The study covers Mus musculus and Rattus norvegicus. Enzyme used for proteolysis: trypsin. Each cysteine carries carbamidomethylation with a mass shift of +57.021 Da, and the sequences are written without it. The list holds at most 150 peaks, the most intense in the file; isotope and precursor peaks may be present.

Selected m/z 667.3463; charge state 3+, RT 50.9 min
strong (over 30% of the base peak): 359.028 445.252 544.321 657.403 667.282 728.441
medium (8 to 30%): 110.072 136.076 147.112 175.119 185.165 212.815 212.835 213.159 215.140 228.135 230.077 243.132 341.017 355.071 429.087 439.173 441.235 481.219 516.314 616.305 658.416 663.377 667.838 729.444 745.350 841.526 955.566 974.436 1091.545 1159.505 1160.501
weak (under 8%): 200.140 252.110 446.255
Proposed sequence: VLNM[Oxidation]AAENDANIAIVGNVR (very high)
Mods: oxidation on M4; Molecular formula: C83H142N26O29S; Precursor error: +0.7 ppm; Intensity explained: 56%; Bonds covered: 11 of 18; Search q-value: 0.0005; Observed mass: 1999.017 Da
Assignments: 728.441 -> y7+; 657.403 -> y6+; 544.321 -> y5+; 445.252 -> y4+; 729.444 -> y7+ isotope; 1159.505 -> b11+; 841.526 -> y8+; 955.566 -> y9+; 175.119 -> y1+; 616.305 -> b6+; 745.350 -> b7+; 974.436 -> b9+; 185.165 -> a2+; 1160.501 -> b11+ isotope; 213.159 -> b2+; 228.135 -> internal-LN; 230.077 -> internal-ND; 446.255 -> y4+ isotope; 200.140 -> internal-LN-CO